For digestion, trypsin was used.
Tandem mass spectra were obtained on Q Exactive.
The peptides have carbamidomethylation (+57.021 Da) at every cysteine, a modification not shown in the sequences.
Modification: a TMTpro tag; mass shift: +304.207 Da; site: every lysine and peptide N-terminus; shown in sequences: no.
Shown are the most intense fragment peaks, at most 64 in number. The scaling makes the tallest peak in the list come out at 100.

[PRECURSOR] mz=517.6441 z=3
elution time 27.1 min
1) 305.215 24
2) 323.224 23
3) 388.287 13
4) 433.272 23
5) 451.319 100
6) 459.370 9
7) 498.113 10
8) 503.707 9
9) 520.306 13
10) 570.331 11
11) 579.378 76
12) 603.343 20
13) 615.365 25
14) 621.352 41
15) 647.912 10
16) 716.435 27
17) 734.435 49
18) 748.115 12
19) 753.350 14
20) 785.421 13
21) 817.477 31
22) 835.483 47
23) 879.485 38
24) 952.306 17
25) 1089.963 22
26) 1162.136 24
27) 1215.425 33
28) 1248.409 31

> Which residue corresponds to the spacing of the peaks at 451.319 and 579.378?
A residue mass of 128.059, that of glutamine (Q), matches the observed gap of 128.059.

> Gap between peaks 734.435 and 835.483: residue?
Subtraction gives 101.048, which matches the residue mass of threonine (T) (101.048).

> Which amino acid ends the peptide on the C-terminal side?
K, that is, lysine.

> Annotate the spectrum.
305.215 whole tag | 433.272 b1 | 451.319 y1 | 520.306 b2 | 579.378 y2 | 603.343 b3-18 | 621.352 b3 | 716.435 y3 | 734.435 b4 | 817.477 y4 | 835.483 b5

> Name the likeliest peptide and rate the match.
1) QSTITHQK, probability 99%

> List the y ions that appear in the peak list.
y1, y2, y3 and y4.

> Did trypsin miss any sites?
Zero.

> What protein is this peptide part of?
Unconventional myosin-X (MYO10, Q9HD67), residues 46 to 53.

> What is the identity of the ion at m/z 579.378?
Ion y2 is the peak at m/z 579.378: the last 2 residues (QK), charge 1+.